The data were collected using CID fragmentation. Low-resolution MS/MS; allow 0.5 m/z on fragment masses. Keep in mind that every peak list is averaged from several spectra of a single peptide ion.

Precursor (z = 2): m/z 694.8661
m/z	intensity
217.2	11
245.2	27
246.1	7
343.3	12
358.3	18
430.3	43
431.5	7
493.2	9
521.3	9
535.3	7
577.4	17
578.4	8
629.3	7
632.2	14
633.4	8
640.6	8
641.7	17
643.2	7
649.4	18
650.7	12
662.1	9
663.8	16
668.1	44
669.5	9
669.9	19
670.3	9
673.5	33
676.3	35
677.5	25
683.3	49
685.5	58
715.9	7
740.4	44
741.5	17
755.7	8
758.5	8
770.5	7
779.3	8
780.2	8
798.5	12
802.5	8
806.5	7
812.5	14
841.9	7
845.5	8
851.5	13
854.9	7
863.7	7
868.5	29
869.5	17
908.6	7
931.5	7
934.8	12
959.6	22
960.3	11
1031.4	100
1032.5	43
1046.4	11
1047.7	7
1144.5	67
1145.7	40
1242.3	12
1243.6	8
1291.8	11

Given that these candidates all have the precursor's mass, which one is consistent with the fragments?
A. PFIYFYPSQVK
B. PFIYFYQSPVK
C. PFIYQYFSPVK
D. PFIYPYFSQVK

The answer is PFIYQYFSPVK, option C. Matched b and y ions: 10 for A, 14 for B, 17 for C and 9 for D.

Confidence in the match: confident, 99%
Identified fragments: {"a2": 217.2, "b2": 245.2, "y3": 343.3, "b3": 358.3, "y4": 430.3, "b4": 521.3, "y5": 577.4, "y5 M+1": 578.4, "b5": 649.4, "p-H2O++": 685.5, "y6": 740.4, "y6 M+1": 741.5, "b6": 812.5, "y7-NH3": 851.5, "y7": 868.5, "y7 M+1": 869.5, "a7": 931.5, "b7": 959.6, "y8": 1031.4, "y8 M+1": 1032.5, "y9": 1144.5, "y9 M+1": 1145.7, "y10": 1291.8}